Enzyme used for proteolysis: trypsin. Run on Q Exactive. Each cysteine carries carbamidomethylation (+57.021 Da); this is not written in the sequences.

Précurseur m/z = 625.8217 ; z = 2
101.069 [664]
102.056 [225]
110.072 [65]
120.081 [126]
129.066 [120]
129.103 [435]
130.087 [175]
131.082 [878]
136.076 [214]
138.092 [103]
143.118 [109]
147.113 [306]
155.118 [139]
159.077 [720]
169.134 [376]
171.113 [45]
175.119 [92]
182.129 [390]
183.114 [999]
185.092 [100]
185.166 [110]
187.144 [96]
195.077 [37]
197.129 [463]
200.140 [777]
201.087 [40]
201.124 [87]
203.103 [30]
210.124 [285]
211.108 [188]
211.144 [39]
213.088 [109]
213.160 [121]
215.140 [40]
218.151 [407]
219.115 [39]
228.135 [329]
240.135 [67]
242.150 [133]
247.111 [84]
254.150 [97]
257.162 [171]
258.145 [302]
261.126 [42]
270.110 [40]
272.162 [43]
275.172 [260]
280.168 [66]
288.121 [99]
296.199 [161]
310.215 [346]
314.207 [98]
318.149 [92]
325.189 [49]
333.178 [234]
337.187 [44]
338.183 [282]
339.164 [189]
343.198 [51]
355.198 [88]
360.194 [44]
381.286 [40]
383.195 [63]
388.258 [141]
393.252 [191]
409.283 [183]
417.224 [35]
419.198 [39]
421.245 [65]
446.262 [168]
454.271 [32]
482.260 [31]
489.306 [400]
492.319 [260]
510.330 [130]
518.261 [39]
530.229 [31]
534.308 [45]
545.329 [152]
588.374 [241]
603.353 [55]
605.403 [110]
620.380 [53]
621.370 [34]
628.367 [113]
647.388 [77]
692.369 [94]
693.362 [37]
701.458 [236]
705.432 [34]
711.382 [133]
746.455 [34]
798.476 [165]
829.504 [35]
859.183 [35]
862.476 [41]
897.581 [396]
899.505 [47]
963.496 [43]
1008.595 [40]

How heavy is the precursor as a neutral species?
Take the m/z, subtract 1.00728, multiply what remains by 2, and you get 1249.629 Da.

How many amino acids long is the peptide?
Its length is 12 residues.

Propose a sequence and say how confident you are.
  SAETGLM[Oxidation]VLDAK - 0.99

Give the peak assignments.
147.113 is y1 | 218.151 is y2 | 333.178 is y3 | 446.262 is y4 | 545.329 is y5 | 692.369 is y6 | 862.476 is y8 | 482.260 is y9²⁺ | 159.077 is b2 | 288.121 is b3 | 129.103 is y1-H2O | 130.087 is y1-NH3 | 200.140 is y2-H2O | 201.124 is y2-NH3 | 628.367 is y6-CH4SO | 798.476 is y8-CH4SO | 270.110 is b3-H2O | 131.082 is a2 | 254.150 is int TGL-H2O | 272.162 is int TGL | 318.149 is int GLM[Oxidation] | 360.194 is int LM[Oxidation]V | 419.198 is int TGLM[Oxidation] | 102.056 is imm E

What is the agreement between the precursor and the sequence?
Against the calculated m/z of 625.8185, the error is +5.1 ppm.

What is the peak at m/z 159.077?
The identity of the m/z 159.077 peak is b2: the first 2 residues (SA), charge 1+.

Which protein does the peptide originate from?
Elongation factor G (HMPREF9195_01723, A0AA87TE98, Treponema medium), residues 96 to 107.